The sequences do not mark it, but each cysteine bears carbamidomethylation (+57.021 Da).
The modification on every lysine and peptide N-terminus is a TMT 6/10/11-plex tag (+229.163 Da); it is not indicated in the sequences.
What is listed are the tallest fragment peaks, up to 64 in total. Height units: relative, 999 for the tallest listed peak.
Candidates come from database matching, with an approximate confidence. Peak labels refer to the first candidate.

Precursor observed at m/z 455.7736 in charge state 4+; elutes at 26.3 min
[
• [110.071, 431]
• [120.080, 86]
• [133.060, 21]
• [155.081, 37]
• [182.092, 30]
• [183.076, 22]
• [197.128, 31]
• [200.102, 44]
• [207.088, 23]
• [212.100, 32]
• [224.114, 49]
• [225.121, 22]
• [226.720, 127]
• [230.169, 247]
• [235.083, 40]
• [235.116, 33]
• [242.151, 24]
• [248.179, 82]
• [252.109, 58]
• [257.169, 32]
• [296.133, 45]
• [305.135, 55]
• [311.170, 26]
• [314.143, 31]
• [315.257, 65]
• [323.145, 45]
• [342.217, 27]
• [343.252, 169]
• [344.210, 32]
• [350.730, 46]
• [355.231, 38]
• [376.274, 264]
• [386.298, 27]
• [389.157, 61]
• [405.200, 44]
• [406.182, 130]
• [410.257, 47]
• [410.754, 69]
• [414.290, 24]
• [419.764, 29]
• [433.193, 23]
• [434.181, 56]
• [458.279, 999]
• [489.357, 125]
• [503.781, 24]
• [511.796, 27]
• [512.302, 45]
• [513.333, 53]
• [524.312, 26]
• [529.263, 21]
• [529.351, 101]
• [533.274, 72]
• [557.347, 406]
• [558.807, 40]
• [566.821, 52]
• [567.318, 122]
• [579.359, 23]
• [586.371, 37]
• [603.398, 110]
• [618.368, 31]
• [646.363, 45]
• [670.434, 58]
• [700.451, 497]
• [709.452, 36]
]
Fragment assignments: y1 +K 376.27, y2 +L 489.36, y3 +N 603.40, y4 +P 700.45, y4^2 350.73, y7^2 +ANH 511.80, b1 +L 343.25, b2 +D 458.28, b3 +V 557.35, b4 +L 670.43, y3-NH3 586.37, y4-NH3^2 342.22, y8-NH3^2 567.32, a1 315.26, a3 529.35, int QA 200.10, int PN 212.10, int NH-CO 224.11, int HP 235.12, int LQ 242.15, int NH 252.11, int QAN 314.14, int ANH 323.15, imm(H) 110.07, whole tag 230.17
Candidates:
* LDVLQANHPNLK - 99%
Calculated monoisotopic mass: 1819.0722 Da
Intensity explained: 70%
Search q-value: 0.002
Measured neutral mass: 1819.065 Da
Residues whose order the peaks leave open: A6-H8

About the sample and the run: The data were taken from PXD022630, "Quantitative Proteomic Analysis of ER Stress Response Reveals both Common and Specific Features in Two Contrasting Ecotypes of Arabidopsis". The sample originates from Arabidopsis thaliana. Recorded for this sample: material: whole seedlings. Peptides were produced with trypsin as the protease. Note that the data were acquired on Q Exactive with HCD fragmentation.